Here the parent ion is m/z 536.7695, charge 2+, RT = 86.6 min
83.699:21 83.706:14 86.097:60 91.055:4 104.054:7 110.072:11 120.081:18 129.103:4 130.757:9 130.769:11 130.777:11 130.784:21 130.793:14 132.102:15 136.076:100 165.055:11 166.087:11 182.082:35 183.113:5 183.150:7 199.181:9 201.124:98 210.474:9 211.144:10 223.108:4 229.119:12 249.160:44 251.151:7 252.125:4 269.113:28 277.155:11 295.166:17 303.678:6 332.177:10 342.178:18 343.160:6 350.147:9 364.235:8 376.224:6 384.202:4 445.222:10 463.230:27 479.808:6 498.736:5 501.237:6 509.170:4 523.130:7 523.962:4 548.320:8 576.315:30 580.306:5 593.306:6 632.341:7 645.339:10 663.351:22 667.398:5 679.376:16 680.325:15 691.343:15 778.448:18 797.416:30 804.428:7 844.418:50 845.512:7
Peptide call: DLPDHLLSY
Conf.: 0.95
Could also be: n/a
Modifications: none; Molecular formula: C49H73N11O16; Precursor mass error: +0.7 ppm; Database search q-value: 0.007; Protein match: UBAP1-MVB12-associated (UMA)-domain containing protein 1 (UMAD1, C9J7I0); Protein positions: 106-114; Taxon: Homo sapiens; Order taken from the database: D1-L2, P3-D4, H5-L6
Peak identities:
83.699 21 n/a
83.706 14 n/a
86.097 60 immonium L/I
91.055 4 n/a
104.054 7 n/a
110.072 11 immonium H
120.081 18 n/a
129.103 4 n/a
130.757 9 n/a
130.769 11 n/a
130.777 11 n/a
130.784 21 n/a
130.793 14 n/a
132.102 15 n/a
136.076 100 immonium Y
165.055 11 n/a
166.087 11 n/a
182.082 35 y1
183.113 5 n/a
183.150 7 int. LP-CO
199.181 9 n/a
201.124 98 a2
210.474 9 n/a
211.144 10 int. LP
223.108 4 n/a
229.119 12 b2
249.160 44 n/a
251.151 7 int. HL
252.125 4 n/a
269.113 28 y2
277.155 11 n/a
295.166 17 n/a
303.678 6 n/a
332.177 10 n/a
342.178 18 n/a
343.160 6 n/a
350.147 9 int. PDH
364.235 8 int. HLL
376.224 6 n/a
384.202 4 n/a
445.222 10 n/a
463.230 27 int. LPDH
479.808 6 n/a
498.736 5 n/a
501.237 6 n/a
509.170 4 n/a
523.130 7 n/a
523.962 4 n/a
548.320 8 n/a
576.315 30 int. PDHLL
580.306 5 n/a
593.306 6 n/a
632.341 7 y5
645.339 10 n/a
663.351 22 a6
667.398 5 n/a
679.376 16 n/a
680.325 15 n/a
691.343 15 b6
778.448 18 n/a
797.416 30 n/a
804.428 7 b7
844.418 50 y7
845.512 7 n/a

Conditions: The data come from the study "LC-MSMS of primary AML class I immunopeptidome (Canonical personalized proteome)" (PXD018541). The sample comes from Homo sapiens. The study sought tumor-specific antigens for an anti-leukemia vaccine by deep profiling of MHC class I-presented peptides from primary acute myeloid leukemia samples of 19 patients. Immunopeptidomes were searched against personalized canonical proteomes derived from each patient's RNA sequencing. One patient sample was expanded as a xenograft tumor in immunodeficient mice. The sample: material: xenograft tumor from NSG mouse; clinical group: acute myeloid leukemia; extract: MHC class I peptides. Protease digestion: not performed. Instrument | Q Exactive HF.